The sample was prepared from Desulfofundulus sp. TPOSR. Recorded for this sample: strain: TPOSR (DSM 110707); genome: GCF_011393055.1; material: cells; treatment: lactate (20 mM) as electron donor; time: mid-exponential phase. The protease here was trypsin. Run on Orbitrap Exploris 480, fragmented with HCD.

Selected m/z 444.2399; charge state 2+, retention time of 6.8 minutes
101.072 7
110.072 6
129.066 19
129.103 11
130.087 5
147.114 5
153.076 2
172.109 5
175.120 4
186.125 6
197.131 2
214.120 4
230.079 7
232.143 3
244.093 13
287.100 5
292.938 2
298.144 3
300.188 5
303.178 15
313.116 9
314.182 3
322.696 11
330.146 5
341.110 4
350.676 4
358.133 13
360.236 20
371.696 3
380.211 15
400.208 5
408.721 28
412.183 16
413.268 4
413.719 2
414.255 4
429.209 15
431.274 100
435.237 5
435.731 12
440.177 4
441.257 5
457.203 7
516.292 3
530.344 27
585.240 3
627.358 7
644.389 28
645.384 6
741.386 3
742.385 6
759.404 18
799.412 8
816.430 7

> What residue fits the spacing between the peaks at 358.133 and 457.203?
The gap comes to 99.070. The residue that fits is valine (V), residue mass 99.068.

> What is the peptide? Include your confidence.
AGDNVAGRK (confidence 0.99)

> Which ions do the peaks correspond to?
a2+ at 101.07, b2+ at 129.07, y1-H2O+ at 129.10, y1-NH3+ at 130.09, y1+ at 147.11, int NV-CO at 186.13, int NV at 214.12, int DN at 230.08, b3+ at 244.09, int GDN at 287.10, y6-NH3++ at 314.18, y6++ at 322.70, b4-NH3+ at 341.11, b4+ at 358.13, y3+ at 360.24, y7-NH3++ at 371.70, y7++ at 380.21, y8-NH3++ at 400.21, y8++ at 408.72, a5+ at 429.21, y4+ at 431.27, p-H2O++ at 435.24, p-NH3++ at 435.73, b5-NH3+ at 440.18, b5+ at 457.20, y5+ at 530.34, y6-NH3+ at 627.36, y6+ at 644.39, y7-NH3+ at 742.39, y7+ at 759.40, y8-NH3+ at 799.41, y8+ at 816.43

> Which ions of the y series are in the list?
y1, y3, y4, y5, y6, y7 and y8.

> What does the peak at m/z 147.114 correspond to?
The identity of the m/z 147.114 peak is y1+: the last residue (K), charge 1+.

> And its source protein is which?
NADPH-dependent 2,4-dienoyl-CoA reductase, sulfur reductase (SAMN02745219_01747, A0A1M6GIJ0, Desulfofundulus thermosubterraneus), residues 318 to 326.

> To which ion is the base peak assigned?
m/z 431.274 is labelled y4+, which refers to the last 4 residues (AGRK), charge 1+.